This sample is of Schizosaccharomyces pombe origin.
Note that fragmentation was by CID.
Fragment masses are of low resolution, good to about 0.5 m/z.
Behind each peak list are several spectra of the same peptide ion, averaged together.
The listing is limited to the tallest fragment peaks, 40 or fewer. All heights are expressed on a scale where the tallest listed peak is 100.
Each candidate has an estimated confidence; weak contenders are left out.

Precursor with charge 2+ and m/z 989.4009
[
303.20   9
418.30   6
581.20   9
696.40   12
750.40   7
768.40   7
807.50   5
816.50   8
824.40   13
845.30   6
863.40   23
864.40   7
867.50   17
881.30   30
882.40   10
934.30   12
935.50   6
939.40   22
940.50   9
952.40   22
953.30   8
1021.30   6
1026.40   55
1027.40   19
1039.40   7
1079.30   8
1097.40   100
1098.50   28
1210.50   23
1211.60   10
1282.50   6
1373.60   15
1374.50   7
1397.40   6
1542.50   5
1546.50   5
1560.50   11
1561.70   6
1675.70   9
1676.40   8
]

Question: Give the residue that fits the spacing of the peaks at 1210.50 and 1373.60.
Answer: Observed difference: 163.10. Matching residue: tyrosine (Y). Residue mass: 163.06.

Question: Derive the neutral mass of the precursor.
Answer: 1976.787 Da [(m/z − 1.00728) × 2].

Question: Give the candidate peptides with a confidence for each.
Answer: DETSGDYIASDQDYDQR [0.99]

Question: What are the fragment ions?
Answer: {"y2+": 303.20, "y3+": 418.30, "y4+": 581.20, "y5+": 696.40, "b7-H2O+": 750.40, "b7+": 768.40, "y6+": 824.40, "b8-H2O+": 863.40, "b8-H2O+ M+1": 864.40, "y15++": 867.50, "b8+": 881.30, "b8+ M+1": 882.40, "b9-H2O+": 934.30, "y7+": 939.40, "y7+ M+1": 940.50, "b9+": 952.40, "b9+ M+1": 953.30, "b10-H2O+": 1021.30, "y8+": 1026.40, "y8+ M+1": 1027.40, "b10+": 1039.40, "y9+": 1097.40, "y9+ M+1": 1098.50, "y10+": 1210.50, "y10+ M+1": 1211.60, "b12+": 1282.50, "y11+": 1373.60, "y11+ M+1": 1374.50, "b13+": 1397.40, "b14-H2O+": 1542.50, "b14+": 1560.50, "b14+ M+1": 1561.70, "b15+": 1675.70}

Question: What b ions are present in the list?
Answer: b7, b8, b9, b10, b12, b13, b14 and b15.